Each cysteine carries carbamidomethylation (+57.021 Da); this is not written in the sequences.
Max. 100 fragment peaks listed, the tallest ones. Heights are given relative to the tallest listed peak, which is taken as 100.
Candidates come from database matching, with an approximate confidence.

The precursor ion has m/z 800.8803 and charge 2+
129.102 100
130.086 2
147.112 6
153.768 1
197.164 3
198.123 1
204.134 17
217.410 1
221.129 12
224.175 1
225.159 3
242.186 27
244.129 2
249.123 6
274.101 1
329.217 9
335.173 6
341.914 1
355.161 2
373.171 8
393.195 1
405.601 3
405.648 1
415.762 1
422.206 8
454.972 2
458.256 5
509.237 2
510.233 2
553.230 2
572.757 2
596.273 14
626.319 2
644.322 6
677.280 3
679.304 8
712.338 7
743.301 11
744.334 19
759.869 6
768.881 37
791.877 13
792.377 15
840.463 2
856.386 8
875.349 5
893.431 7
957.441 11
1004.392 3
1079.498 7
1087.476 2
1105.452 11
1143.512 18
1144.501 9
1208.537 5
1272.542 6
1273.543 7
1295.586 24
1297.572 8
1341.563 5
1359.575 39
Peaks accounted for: y1-H2O+ = 129.102, y1-NH3+ = 130.086, y1+ = 147.112, y2+ = 204.134, b2-H2O+ = 224.175, b2-NH3+ = 225.159, b2+ = 242.186, int SEG = 274.101, b3+ = 329.217, y3+ = 335.173, y4+ = 422.206, b4+ = 458.256, y5+ = 509.237, y6+ = 596.273, b6-H2O+ = 626.319, b6+ = 644.322, y7-CH4SO+ = 679.304, y14-CH4SO++ = 712.338, y7+ = 743.301, y14++ = 744.334, precursor-CH4SO++ = 768.881, precursor-H2O++ = 791.877, precursor-NH3++ = 792.377, y8+ = 856.386, y9-CH4SO+ = 893.431, y9+ = 957.441, y11-CH4SO+ = 1079.498, y11+ = 1143.512, y12-CH4SO+ = 1208.537, y12+ = 1272.542, y12+ isotope = 1273.543, y13-H2O+ = 1341.563, y13+ = 1359.575
Peptide: LKSEGETIM[+15.9949]SSSMGK
Estimated confidence: 0.99
Molecular formula: C64H113N17O26S2 | Theoretical neutral mass: 1599.7484 Da | Error: -1.5 ppm | Explained intensity: 78% | Protein's organism: Homo sapiens | Order taken from the database: G5-E6

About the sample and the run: Species: Homo sapiens. The proteins were cleaved with trypsin. Frag. method: HCD.